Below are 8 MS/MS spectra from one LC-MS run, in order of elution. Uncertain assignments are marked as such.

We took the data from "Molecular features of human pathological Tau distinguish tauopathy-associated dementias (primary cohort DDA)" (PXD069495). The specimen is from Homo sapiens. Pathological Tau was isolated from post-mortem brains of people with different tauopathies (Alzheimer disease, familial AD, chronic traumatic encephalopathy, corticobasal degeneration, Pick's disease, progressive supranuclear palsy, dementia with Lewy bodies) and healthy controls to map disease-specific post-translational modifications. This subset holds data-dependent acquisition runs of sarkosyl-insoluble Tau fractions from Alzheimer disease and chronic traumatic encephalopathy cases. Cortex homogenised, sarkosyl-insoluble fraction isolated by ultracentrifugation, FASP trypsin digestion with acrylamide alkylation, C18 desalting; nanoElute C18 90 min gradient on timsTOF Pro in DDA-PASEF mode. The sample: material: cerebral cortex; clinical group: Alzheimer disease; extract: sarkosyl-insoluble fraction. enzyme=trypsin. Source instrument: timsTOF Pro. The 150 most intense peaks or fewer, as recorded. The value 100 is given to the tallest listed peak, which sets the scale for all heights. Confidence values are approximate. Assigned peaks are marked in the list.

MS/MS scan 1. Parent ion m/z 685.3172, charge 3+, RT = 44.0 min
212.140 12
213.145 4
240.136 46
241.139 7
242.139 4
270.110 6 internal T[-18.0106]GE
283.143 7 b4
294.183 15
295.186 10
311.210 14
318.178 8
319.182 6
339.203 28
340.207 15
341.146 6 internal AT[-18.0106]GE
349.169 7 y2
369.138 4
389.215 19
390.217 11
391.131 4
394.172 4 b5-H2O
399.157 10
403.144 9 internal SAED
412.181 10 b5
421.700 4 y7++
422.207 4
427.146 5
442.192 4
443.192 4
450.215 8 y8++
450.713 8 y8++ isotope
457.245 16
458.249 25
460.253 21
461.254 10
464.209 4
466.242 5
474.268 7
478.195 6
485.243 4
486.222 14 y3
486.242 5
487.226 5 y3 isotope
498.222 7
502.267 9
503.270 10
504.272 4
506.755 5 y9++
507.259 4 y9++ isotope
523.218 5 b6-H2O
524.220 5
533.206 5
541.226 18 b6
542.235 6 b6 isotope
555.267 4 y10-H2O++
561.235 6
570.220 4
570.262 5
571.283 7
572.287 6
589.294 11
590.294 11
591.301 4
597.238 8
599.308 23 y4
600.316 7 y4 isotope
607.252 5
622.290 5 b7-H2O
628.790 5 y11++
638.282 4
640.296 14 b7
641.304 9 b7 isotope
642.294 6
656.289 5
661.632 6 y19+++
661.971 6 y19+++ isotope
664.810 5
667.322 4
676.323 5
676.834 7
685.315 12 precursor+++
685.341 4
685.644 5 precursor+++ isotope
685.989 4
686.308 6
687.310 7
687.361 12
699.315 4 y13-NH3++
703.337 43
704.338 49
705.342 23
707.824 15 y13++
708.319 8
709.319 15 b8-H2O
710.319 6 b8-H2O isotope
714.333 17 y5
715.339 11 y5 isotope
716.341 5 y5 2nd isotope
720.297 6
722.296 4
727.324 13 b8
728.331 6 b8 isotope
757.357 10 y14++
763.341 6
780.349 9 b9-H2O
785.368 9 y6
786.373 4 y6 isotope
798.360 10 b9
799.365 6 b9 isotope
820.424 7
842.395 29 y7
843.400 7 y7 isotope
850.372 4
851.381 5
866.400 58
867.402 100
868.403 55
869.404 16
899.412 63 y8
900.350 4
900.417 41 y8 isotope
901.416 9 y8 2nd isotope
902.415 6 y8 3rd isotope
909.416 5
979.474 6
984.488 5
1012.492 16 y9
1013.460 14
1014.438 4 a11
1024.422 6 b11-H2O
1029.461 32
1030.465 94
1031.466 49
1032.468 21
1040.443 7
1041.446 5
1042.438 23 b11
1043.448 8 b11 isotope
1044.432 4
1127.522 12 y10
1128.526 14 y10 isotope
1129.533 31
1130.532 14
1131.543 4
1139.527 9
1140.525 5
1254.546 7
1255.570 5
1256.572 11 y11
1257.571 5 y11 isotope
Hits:
* AAT[-18.0106]GEEVSAEDLGGADLHC[+71.0371]R, weak
* AATGE[-18.0106]EVSAEDLGGADLHC[+71.0371]R, very weak
* AATGEE[-18.0106]VSAEDLGGADLHC[+71.0371]R, very weak

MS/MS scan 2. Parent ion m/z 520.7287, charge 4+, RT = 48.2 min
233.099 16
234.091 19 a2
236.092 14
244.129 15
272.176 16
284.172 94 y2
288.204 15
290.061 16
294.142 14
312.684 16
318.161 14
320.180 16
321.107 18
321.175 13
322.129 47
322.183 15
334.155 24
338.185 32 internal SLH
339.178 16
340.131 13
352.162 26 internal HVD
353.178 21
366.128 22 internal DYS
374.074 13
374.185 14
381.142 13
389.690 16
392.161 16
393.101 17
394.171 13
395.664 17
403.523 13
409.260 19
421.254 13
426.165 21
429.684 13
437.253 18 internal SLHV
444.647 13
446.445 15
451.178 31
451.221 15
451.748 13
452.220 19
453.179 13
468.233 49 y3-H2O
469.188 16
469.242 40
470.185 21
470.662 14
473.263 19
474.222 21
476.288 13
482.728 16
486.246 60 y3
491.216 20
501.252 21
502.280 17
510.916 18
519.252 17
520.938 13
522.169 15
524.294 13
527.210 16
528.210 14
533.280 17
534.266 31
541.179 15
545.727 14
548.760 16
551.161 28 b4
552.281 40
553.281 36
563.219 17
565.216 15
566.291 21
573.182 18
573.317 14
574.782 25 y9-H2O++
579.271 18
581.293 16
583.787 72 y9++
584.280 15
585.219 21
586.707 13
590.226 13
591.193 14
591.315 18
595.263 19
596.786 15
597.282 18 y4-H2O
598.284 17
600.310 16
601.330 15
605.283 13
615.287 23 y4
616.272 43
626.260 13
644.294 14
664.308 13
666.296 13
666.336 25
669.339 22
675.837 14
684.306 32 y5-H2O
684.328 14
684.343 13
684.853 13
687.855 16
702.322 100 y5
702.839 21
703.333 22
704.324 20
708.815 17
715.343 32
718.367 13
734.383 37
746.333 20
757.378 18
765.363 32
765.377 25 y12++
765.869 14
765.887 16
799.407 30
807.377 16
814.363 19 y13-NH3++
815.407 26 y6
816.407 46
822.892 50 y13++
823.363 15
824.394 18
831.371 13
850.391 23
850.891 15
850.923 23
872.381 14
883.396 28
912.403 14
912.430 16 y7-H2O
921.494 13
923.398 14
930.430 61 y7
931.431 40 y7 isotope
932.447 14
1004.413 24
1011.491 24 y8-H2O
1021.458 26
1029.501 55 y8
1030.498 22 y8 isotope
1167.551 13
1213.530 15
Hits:
* SC[+71.0371]C[+71.0371]DYSLHVDISEW[+15.9949]HK, moderate

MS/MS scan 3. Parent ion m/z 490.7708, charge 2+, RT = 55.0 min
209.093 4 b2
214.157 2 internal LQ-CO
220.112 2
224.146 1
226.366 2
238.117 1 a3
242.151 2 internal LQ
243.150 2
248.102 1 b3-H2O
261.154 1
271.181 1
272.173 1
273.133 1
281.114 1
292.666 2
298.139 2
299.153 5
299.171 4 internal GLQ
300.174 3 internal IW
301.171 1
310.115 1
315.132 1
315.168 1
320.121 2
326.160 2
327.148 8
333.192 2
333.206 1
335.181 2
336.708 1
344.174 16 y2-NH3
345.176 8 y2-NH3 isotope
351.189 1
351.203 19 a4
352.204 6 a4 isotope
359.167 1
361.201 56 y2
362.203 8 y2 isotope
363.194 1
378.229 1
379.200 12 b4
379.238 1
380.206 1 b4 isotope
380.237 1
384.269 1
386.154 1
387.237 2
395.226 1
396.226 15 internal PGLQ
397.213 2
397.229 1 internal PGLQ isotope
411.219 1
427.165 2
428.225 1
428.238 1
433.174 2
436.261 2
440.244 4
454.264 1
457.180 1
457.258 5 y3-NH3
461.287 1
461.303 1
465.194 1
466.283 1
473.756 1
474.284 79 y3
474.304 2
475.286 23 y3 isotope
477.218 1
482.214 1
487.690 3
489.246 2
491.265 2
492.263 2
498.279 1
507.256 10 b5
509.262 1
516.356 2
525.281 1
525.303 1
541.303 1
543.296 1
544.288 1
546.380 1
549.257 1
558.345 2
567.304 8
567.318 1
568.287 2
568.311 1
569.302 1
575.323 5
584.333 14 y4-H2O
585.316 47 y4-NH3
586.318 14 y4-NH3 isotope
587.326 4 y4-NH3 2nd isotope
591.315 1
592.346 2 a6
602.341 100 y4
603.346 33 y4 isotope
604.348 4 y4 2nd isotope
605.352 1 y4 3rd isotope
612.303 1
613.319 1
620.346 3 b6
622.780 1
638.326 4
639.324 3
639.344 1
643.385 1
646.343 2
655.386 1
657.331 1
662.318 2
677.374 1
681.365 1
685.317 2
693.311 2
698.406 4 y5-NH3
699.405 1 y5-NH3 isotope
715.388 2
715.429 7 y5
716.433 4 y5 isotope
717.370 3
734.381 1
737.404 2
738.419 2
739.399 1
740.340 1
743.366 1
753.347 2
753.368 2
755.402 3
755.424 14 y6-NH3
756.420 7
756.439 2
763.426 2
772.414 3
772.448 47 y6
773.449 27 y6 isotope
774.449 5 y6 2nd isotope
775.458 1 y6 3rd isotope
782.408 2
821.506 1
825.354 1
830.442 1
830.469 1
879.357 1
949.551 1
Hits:
* [-18.0106]-EPGLQIWR, moderate

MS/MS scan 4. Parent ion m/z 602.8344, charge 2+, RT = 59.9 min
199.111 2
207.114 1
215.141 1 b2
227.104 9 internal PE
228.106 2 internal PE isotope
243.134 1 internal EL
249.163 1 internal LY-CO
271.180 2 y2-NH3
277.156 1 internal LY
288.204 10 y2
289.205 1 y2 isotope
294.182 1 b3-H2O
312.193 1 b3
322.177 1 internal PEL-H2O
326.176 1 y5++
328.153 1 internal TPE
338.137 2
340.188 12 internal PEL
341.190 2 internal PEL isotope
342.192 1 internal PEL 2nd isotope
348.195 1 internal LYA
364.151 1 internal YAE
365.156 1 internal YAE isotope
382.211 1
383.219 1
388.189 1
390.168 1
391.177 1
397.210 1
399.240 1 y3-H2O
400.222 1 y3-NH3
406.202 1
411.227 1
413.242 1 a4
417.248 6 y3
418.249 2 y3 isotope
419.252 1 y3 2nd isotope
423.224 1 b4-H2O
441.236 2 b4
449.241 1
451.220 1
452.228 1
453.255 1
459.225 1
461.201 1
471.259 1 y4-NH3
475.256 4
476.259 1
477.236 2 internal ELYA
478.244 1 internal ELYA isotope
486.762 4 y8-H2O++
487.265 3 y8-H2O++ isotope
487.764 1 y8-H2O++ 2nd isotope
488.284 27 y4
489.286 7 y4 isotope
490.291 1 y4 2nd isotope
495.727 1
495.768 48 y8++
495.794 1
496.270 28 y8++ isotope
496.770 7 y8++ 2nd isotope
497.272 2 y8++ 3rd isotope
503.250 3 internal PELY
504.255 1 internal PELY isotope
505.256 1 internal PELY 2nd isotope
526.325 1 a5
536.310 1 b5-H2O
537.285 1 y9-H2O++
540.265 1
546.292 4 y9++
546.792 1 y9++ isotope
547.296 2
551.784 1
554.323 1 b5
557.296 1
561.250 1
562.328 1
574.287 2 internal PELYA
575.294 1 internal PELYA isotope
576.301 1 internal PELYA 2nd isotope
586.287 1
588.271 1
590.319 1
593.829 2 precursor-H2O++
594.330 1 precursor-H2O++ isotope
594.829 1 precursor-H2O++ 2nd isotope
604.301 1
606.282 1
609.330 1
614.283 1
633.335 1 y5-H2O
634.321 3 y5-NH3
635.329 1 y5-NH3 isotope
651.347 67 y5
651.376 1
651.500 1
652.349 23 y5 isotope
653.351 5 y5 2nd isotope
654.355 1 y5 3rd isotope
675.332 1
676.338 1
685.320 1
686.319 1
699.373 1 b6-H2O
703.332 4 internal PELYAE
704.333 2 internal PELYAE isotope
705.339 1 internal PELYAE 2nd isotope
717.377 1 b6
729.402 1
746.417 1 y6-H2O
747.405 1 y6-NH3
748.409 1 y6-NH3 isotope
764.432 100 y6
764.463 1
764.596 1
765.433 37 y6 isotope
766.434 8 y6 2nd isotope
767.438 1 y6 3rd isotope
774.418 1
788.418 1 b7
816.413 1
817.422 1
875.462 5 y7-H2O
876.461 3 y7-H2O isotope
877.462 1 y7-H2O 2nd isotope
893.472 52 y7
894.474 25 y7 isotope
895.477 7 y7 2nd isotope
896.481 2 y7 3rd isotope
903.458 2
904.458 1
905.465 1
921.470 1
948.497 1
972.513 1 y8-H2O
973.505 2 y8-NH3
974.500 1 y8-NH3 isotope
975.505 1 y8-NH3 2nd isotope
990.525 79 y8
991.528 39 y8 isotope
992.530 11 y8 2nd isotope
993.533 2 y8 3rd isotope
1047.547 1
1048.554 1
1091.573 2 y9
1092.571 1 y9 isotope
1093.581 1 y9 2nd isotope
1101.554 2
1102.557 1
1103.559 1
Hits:
* LTPELYAELR, very strong

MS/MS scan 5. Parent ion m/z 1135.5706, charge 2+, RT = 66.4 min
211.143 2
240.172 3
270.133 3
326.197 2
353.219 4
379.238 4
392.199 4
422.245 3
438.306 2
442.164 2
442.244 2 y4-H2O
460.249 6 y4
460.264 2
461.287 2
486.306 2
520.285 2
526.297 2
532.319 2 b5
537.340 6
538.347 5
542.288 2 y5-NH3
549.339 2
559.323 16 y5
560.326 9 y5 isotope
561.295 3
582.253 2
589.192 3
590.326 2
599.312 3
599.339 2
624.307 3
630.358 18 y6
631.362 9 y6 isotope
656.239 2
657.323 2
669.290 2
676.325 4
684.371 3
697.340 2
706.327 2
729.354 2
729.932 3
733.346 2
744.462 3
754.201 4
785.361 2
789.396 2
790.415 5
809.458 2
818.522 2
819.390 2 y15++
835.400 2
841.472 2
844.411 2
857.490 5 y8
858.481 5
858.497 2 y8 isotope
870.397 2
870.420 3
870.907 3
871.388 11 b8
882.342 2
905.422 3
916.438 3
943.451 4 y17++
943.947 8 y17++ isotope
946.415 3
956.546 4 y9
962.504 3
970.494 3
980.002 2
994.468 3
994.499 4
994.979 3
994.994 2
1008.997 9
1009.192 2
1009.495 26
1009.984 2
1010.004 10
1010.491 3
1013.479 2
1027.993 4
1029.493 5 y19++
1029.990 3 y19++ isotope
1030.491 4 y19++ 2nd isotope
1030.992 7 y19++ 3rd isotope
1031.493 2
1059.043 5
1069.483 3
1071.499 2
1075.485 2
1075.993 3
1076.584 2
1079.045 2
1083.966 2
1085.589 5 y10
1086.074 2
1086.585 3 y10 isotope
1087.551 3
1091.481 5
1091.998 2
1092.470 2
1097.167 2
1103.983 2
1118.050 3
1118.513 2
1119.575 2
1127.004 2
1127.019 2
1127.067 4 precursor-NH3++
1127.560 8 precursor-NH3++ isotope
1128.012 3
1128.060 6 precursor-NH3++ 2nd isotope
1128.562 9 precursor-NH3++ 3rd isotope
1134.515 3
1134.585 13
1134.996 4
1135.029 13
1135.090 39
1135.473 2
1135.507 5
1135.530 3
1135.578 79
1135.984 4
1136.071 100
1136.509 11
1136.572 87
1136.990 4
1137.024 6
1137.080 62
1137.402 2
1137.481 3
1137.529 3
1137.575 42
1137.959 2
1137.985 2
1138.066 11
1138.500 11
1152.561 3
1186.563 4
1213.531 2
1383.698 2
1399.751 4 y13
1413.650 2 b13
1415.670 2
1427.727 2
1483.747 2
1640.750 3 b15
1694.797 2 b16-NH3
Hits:
* VIATFTC[+47.9847]SGEKEVNLAVQNAK, strong

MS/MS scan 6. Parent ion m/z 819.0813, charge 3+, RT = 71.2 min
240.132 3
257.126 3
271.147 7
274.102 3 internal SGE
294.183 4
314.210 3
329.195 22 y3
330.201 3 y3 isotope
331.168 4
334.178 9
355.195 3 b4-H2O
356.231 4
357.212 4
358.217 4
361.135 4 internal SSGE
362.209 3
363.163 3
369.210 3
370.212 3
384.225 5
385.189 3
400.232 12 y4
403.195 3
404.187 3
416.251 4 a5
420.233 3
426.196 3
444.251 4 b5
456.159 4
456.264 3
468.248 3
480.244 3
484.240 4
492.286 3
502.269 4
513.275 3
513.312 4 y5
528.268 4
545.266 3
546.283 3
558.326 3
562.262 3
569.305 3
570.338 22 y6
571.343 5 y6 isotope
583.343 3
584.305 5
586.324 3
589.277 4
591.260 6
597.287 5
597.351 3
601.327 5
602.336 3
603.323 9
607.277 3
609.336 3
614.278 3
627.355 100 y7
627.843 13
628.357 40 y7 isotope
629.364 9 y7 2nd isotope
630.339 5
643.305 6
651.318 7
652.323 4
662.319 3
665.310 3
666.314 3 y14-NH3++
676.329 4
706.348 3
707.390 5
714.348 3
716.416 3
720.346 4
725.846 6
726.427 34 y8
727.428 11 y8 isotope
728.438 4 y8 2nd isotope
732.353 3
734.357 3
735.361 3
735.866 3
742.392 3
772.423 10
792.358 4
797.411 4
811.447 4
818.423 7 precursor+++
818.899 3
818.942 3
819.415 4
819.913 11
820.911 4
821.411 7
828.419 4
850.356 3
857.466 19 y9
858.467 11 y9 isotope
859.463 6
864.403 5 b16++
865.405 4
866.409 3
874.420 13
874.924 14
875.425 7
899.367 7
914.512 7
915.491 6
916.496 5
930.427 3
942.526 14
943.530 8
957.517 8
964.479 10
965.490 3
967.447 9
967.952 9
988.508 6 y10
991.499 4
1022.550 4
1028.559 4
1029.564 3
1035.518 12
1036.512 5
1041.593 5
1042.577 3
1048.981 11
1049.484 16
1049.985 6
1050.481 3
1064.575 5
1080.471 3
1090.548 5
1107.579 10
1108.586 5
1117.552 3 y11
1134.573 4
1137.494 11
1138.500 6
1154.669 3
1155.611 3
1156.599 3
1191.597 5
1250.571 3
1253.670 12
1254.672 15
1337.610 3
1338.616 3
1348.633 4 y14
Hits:
* ITSAARRSYVSSGEMMVGGLAPGR at M+2, strong

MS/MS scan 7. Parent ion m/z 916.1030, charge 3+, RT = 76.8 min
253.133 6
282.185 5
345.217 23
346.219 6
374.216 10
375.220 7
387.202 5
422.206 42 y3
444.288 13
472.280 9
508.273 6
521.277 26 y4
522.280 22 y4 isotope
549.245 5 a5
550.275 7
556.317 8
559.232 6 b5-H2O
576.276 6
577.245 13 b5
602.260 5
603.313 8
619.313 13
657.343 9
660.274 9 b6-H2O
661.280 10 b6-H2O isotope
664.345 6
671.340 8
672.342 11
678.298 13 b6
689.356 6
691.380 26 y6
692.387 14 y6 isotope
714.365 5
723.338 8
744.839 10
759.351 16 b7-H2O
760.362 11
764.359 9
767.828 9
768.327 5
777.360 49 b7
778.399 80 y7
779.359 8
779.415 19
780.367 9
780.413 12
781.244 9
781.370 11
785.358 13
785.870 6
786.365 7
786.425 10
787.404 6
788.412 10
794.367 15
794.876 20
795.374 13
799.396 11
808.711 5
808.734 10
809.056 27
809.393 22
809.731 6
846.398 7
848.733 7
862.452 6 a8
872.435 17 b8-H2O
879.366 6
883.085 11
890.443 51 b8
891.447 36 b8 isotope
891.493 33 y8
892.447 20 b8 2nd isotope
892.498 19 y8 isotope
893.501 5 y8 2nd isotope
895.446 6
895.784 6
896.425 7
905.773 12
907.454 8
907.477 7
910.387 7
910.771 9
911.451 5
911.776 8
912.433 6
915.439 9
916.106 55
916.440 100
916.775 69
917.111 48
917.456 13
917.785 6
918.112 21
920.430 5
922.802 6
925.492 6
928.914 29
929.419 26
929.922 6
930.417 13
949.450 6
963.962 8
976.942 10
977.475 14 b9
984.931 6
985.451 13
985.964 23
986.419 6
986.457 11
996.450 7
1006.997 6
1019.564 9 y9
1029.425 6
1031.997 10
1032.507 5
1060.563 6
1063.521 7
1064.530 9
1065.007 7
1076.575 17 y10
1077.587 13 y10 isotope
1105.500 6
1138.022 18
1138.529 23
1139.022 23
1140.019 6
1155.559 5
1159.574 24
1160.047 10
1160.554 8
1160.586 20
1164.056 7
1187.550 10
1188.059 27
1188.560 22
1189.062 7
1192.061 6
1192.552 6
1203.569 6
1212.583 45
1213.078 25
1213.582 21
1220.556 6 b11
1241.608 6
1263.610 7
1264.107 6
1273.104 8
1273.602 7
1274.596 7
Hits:
* TGPC[+71.0371]FTVISN[+0.9840]QM[+15.9949]C[+71.0371]QGQLSGIVC[+71.0371]TK at M+1, weak
* TGPC[+71.0371]FTVISNQM[+15.9949]C[+71.0371]QGQLSGIVC[+71.0371]TK at M+2, very weak
* TGPC[+71.0371]FTVISNQ[+0.9840]M[+15.9949]C[+71.0371]QGQLSGIVC[+71.0371]TK at M+1, very weak
* TGPC[+71.0371]FTVISNQM[+15.9949]C[+71.0371]Q[+0.9840]GQLSGIVC[+71.0371]TK at M+1, very weak

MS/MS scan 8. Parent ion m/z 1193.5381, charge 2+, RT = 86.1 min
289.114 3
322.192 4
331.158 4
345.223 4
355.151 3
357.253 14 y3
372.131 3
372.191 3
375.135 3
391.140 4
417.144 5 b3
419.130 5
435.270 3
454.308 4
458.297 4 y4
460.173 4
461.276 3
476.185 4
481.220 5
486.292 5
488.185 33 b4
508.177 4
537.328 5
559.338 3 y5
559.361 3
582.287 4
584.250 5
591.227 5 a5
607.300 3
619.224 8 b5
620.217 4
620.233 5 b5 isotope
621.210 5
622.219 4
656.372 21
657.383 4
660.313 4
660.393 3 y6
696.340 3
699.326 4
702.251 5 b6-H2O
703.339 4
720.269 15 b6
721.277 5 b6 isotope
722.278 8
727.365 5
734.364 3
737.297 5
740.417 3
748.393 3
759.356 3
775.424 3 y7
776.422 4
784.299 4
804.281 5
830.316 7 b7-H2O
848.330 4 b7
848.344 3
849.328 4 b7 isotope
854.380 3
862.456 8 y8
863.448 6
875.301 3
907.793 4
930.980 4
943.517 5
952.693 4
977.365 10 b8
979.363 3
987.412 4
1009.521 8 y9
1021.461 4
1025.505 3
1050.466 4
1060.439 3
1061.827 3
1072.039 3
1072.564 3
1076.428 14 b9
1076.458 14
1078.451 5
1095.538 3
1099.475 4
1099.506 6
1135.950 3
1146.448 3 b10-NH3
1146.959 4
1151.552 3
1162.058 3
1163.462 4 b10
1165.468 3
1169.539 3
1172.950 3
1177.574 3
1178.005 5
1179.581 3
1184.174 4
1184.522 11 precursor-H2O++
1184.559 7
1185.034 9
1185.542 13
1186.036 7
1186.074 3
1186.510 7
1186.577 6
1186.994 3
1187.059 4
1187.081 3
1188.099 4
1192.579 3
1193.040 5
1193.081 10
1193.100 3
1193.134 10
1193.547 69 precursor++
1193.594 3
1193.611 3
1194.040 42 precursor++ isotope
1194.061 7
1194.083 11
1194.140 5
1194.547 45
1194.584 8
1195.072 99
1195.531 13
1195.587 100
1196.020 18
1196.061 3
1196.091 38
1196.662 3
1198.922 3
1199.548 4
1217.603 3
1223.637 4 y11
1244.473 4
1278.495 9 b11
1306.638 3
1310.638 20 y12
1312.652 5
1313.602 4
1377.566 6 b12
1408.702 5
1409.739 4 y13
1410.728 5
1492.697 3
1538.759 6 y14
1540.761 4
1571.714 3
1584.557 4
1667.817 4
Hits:
* [+27.9949]-MQEAMTQEVSDVFSDTTTPIK, strong